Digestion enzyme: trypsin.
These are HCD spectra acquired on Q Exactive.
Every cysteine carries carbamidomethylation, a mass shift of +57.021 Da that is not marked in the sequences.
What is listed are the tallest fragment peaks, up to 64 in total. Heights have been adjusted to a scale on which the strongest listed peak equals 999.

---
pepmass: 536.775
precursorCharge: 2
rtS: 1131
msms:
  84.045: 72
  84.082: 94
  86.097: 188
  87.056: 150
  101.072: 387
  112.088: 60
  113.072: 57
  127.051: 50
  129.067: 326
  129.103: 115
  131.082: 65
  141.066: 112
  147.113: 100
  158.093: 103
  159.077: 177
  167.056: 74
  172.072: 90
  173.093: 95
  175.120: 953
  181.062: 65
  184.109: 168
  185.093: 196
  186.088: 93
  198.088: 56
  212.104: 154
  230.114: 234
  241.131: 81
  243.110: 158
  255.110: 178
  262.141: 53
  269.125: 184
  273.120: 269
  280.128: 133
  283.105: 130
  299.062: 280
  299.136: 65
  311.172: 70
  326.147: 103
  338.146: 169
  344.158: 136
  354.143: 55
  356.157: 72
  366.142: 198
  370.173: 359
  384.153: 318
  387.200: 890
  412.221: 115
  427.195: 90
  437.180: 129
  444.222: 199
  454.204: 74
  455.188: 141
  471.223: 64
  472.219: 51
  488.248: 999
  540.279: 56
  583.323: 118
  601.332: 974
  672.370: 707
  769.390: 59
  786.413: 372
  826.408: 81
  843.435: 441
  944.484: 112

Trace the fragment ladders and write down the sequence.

Precursor at m/z 536.775 and 2+, hence neutral mass 1071.535 Da.

From a start of water plus a proton (19.018), the y ions read from the C-terminal end:
y1 175.120: +156.102 = R
y3 387.200: +212.080 = perhaps D + P (order unknown)
y4 488.248: +101.048 = T
y5 601.332: +113.084 = L/I
y6 672.370: +71.038 = A
y7 786.413: +114.043 = N
y8 843.435: +57.022 = G
y9 944.484: +101.049 = T
MH+ - last y ion: 128.06 = perhaps Q, or A + G (order unknown)

b ions in order from the N-terminus, measured from a proton (1.007):
b ion 129.067: +128.060 = perhaps Q, or A + G (order unknown)
b ion 230.114: +101.047 = T
b ion 472.219: +242.105 = perhaps N + Q (order unknown)

Together the steps give [gap 128.060]TGNALT[gap 212.080]R, with each open stretch written as its mass. Each L may be isoleucine.

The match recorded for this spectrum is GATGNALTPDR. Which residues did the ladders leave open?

Gap 128.060 -> GA (128.059)
Gap 212.080 -> PD (212.080)
The whole peptide comes to 1071.531 Da, against 1071.535 measured.

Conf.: 99%
Peak labels:
  86.097 L/I immonium
  87.056 N immonium
  101.072 a2
  112.088 R-NH3 immonium
  129.067 b2
  131.082 int(TG-CO)
  141.066 int(TG-H2O)
  158.093 y1-NH3
  159.077 int(TG)
  172.072 int(GN)
  173.093 int(AT)
  175.120 y1
  186.088 int(NA)
  212.104 b3-H2O
  230.114 b3
  243.110 int(GNA)
  269.125 b4-H2O
  273.120 y2-NH3
  344.158 int(ATGN)
  370.173 y3-NH3
  384.153 b5-NH3
  387.200 y3
  444.222 a6
  454.204 b6-H2O
  455.188 b6-NH3
  471.223 y4-NH3
  472.219 b6
  488.248 y4
  583.323 y5-H2O
  601.332 y5
  672.370 y6
  769.390 y7-NH3
  786.413 y7
  826.408 y8-NH3
  843.435 y8
  944.484 y9